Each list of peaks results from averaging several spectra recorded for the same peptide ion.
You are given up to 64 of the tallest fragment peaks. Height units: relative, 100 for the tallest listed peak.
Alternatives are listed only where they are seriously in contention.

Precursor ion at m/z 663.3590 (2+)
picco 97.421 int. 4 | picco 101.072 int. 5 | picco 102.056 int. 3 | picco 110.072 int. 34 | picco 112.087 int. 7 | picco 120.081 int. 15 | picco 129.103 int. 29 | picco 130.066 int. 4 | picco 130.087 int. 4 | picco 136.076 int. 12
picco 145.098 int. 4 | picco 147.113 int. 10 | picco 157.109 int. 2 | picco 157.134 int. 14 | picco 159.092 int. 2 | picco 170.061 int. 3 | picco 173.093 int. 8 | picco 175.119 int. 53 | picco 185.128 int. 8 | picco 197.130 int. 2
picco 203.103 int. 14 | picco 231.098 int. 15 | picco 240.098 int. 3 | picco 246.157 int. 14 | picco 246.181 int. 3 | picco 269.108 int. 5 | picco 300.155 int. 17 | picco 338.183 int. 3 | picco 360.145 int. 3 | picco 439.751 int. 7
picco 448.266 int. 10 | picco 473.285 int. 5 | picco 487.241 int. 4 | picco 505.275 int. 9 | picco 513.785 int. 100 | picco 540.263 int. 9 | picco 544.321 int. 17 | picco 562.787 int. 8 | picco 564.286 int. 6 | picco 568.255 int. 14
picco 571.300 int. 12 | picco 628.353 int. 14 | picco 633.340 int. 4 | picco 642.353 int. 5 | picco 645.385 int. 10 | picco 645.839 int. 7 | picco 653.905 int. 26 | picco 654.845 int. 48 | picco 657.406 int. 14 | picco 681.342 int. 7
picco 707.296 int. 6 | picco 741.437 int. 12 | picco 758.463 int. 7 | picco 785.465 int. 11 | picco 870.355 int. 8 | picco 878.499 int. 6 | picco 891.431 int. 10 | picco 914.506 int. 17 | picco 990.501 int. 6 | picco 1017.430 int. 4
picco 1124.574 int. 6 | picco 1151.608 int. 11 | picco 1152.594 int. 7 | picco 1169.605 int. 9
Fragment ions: 175.119 y1 +R | 645.385 y5 | 758.463 y6 +I | 448.266 y7++ +H | 513.785 y8++ +M | 571.300 y9++ +D | 185.128 b2 +AI | 300.155 b3 +D | 568.255 b5 +MH | 681.342 b6 +I | 1151.608 b10 | 157.109 y1-H2O | 628.353 y5-NH3 | 741.437 y6-NH3 | 878.499 y7-NH3 | 439.751 y7-NH3++ | 505.275 y8-NH3++ | 1124.574 y9-NH3 | 562.787 y9-NH3++ | 157.134 a2 | 540.263 a5 | 654.845 prec-NH3++ | 269.108 MH internal | 338.183 HIS internal | 110.072 imm(H) | 112.087 imm(R-NH3) | 1152.594 b10 13C
Candidate sequences: {"AIDMHISNLRR": "99%"}
Theoretical neutral mass: 1324.7034 Da | Source protein: Transcriptional regulatory protein CpxR (cpxR, P0AE88) | Organism: Escherichia coli

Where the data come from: The sample material stems from Escherichia coli. How were the ions fragmented? By HCD.